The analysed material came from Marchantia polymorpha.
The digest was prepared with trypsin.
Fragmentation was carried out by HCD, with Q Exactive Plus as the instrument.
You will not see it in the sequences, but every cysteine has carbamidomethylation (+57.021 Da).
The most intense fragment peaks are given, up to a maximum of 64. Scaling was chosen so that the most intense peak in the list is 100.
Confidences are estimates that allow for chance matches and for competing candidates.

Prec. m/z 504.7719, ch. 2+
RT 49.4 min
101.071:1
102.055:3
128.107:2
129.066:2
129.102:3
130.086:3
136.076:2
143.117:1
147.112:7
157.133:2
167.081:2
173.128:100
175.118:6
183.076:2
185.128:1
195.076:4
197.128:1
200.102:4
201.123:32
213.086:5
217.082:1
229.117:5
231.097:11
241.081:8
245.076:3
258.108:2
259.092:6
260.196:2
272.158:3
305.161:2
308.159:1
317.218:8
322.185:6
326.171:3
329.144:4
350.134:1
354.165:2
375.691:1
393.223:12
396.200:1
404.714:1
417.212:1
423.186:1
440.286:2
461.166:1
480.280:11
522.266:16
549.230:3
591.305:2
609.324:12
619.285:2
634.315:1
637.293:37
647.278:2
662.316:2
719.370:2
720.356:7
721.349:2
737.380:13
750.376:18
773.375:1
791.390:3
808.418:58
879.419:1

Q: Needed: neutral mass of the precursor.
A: Multiplying (m/z − 1.00728) by 2 gives a neutral mass of 1007.529 Da.

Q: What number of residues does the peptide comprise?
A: Residue count: 9.

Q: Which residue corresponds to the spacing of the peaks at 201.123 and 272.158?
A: Gap of 71.035 observed, consistent with residue mass 71.037 for alanine (A).

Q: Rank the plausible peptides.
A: SLAQEYGIK
Probability correct: 0.99

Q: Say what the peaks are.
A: 147.112 y1+, 260.196 y2+, 317.218 y3+, 480.280 y4+, 609.324 y5+, 737.380 y6+, 808.418 y7+, 404.714 y7++, 201.123 b2+, 272.158 b3+, 129.102 y1-H2O+, 130.086 y1-NH3+, 719.370 y6-H2O+, 720.356 y6-NH3+, 791.390 y7-NH3+, 396.200 y7-NH3++, 173.128 a2+, 157.133 internal-LA-CO, 185.128 internal-LA, 200.102 internal-AQ, 258.108 internal-QE, 329.144 internal-AQE, 350.134 internal-EYG, 101.071 imm(Q), 102.055 imm(E), 136.076 imm(Y)
Further peaks fit a co-eluting peptide: EEIDEAFR, 2+, precursor 504.74. Ions: 175.118 y1+, 259.092 b2+, 322.185 y2+, 393.223 y3+, 522.266 y4+, 637.293 y5+, 750.376 y6+, 879.419 y7+